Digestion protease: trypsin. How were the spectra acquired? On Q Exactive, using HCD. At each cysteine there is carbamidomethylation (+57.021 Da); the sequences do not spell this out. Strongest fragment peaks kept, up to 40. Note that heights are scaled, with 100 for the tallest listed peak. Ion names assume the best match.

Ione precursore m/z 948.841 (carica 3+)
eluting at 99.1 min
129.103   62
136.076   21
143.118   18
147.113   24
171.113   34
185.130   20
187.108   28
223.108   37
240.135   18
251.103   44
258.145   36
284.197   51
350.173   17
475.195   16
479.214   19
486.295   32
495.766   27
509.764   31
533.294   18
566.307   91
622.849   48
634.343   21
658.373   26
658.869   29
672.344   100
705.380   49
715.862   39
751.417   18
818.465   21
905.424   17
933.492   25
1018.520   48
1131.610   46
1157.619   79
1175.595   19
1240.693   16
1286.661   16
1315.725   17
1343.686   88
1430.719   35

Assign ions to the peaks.
672.344 = y(13)^2; 566.307 = b(10)^2; 1343.686 = y(13); 129.103 = y(1)-18; 284.197 = LAV internal; 705.380 = y(7); 622.849 = b(11)^2; 1018.520 = b(9); 1131.610 = b(10); 251.103 = b(2); 715.862 = y(14)^2; 223.108 = a(2); 258.145 = y(5)-18^2; 1430.719 = y(14); 171.113 = AV internal; 509.764 = b(9)^2; 658.869 = b(12)^2+i; 187.108 = VS internal; 658.373 = b(12)^2; 933.492 = y(9); 147.113 = y(1); 818.465 = y(8); 634.343 = y(6); 136.076 = immonium Y; 185.130 = LA internal; 1175.595 = y(11); 479.214 = b(4); 751.417 = b(14)^2; 143.118 = AV-28 internal; 533.294 = y(5); 350.173 = b(3); 1315.725 = b(12)

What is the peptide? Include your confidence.
SYVEKPNSIILAVSPANQDIATSDAIK
Reliability: 99%

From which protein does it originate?
Dynamin-related protein 1E (Mp_4g10080, A0AAF6B8B5), residues 167 to 193 (not unique: other genes encoding it, 1).

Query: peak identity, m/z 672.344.
The signal at m/z 672.344 corresponds to y(13)^2, namely the last 13 residues (PANQDIATSDAIK), charge 2+.

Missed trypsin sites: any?
No missed sites.

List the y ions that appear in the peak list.
y1, y5, y6, y7, y8, y9, y11, y13 and y14.